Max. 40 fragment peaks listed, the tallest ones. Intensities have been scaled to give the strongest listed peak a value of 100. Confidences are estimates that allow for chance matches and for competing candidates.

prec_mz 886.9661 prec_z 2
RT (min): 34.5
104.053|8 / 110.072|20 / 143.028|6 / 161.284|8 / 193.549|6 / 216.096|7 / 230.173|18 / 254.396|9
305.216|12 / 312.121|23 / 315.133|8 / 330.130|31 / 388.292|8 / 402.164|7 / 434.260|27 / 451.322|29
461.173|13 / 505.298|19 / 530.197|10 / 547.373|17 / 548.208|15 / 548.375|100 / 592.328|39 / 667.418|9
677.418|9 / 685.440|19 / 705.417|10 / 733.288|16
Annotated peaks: y1 +K[TMTpro] at 451.322; y2 +P at 548.375; y3 +H at 685.440; b3 +[Acetyl]-ATD at 330.130; b4 +M at 461.173; b5 +S at 548.208; b7 +QG at 733.288; b3-H2O at 312.121; b5-H2O at 530.197; int(QGE) at 315.133; int(SQGE) at 402.164; M immonium at 104.053; H immonium at 110.072; intact tag at 305.216
Suggested sequence: [Acetyl]-ATDMSQGELIHPK[TMTpro]
Estimated confidence: 99%
PTMs: acetylation on the N-terminus and a TMTpro tag on K13
Chemical formula: C70[13C]7H126N18[15N]2O25S
Calculated monoisotopic mass: 1771.9099 Da
Matched intensity: 62%
Bond coverage: 7 of 12
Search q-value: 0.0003
Source protein: Heterochromatin protein 1-binding protein 3 (Hp1bp3, Q3TEA8)
Protein positions: 2-14
Taxon: Mus musculus
Measured neutral mass: 1771.918 Da
Order not shown by the fragments: A1-D3, Q6-G7, E8-I10

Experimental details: The analysed material came from Mus musculus. Experimental condition: material: medial prefrontal cortex. The enzyme used for digestion was trypsin. The instrument used was Orbitrap Fusion Lumos.